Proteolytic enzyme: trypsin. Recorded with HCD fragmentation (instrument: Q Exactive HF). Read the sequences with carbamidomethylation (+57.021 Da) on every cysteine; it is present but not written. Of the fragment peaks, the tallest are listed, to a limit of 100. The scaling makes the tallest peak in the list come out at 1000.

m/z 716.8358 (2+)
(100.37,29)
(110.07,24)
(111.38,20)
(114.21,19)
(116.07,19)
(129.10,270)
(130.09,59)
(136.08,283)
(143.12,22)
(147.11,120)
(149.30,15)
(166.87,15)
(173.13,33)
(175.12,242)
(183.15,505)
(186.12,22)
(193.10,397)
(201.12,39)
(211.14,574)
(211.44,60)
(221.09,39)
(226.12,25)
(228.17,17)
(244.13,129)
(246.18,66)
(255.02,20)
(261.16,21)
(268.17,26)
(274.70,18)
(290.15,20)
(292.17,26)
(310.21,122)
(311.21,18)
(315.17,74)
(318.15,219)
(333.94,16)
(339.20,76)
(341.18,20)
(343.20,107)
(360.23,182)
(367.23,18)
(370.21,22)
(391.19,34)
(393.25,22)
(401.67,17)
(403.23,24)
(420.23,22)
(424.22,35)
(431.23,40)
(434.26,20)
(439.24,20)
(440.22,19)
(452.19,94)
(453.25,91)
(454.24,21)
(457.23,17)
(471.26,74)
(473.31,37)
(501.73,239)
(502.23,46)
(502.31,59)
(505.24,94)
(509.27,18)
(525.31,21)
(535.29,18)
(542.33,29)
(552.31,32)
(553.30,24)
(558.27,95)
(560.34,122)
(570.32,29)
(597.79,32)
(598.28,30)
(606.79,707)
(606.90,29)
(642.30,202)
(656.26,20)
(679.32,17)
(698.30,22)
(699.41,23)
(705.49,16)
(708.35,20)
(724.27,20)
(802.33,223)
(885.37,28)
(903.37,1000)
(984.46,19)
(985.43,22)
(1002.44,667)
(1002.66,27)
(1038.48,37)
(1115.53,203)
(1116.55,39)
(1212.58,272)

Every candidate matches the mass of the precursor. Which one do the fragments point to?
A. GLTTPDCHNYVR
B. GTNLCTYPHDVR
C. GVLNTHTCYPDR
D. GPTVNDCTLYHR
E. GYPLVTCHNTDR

Answer: E (GYPLVTCHNTDR).

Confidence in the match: 99%
Fragment matches:
110.07	imm H
136.08	imm Y
173.13	internal-VT-CO
175.12	y1
183.15	internal-PL-CO
193.10	a2
201.12	internal-VT
211.14	internal-PL
221.09	b2
290.15	y2
310.21	internal-PLV
318.15	b3
391.19	y3
401.67	y6^2
403.23	a4
431.23	b4
452.19	y7^2
501.73	y8^2
505.24	y4
558.27	y9^2
597.79	y10-H2O^2
598.28	y10-NH3^2
606.79	y10^2
642.30	y5
679.32	y11-H2O^2
708.35	internal-PLVTCH
802.33	y6
885.37	y7-H2O
903.37	y7
985.43	y8-NH3
1002.44	y8
1115.53	y9
1212.58	y10